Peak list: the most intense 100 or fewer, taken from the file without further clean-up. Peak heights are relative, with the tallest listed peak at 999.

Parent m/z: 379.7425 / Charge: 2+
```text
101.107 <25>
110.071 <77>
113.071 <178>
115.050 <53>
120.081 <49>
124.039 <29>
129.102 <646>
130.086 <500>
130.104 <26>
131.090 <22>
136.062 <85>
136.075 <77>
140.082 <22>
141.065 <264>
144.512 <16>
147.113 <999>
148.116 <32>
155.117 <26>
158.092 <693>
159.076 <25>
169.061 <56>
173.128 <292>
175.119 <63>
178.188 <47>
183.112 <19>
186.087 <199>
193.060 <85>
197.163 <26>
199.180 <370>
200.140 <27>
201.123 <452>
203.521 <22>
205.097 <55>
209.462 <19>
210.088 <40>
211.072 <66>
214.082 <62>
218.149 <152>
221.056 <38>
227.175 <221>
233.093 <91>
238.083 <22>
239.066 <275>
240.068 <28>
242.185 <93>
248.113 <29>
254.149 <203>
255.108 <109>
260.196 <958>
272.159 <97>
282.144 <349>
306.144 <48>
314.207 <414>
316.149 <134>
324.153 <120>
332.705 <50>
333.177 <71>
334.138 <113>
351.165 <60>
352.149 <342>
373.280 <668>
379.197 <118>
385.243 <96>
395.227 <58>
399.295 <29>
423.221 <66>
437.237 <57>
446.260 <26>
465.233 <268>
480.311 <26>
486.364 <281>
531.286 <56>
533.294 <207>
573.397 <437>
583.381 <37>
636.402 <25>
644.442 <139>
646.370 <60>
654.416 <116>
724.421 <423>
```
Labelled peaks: [(147.11, "y(1)"), (260.20, "y(2)"), (373.28, "y(3)"), (486.36, "y(4)"), (573.40, "y(5)"), (186.09, "b(2)"), (129.10, "y(1)-H2O"), (130.09, "y(1)-NH3"), (242.19, "y(2)-H2O"), (314.21, "y(6)-NH3(2+)"), (169.06, "b(2)-NH3"), (255.11, "b(3)-H2O"), (158.09, "a(2)"), (141.07, "int(AS-H2O)"), (159.08, "int(AS)"), (173.13, "int(SI-CO)"), (183.11, "int(SI-H2O)"), (199.18, "int(IL-CO)"), (201.12, "int(SI)"), (227.18, "int(IL)"), (254.15, "int(ASI-H2O)"), (272.16, "int(ASI)"), (385.24, "int(ASIL)"), (101.11, "imm(K)"), (130.10, "y(1)-H2O+i"), (131.09, "y(1)-NH3+i"), (148.12, "y(1)+i")]
Rank 1: NASILLK (0.99)
Modifications: none
Elemental formula: C34H63N9O10
Calculated monoisotopic mass: 757.4698 Da
Error: +0.9 ppm
Bonds covered: 5 of 6
Observed mass: 757.470 Da
Order taken from the database: N1-A2

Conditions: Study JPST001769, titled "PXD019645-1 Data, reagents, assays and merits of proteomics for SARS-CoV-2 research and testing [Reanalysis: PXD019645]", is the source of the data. Proteolysis: trypsin. The mass spectrometer was Orbitrap Fusion Lumos.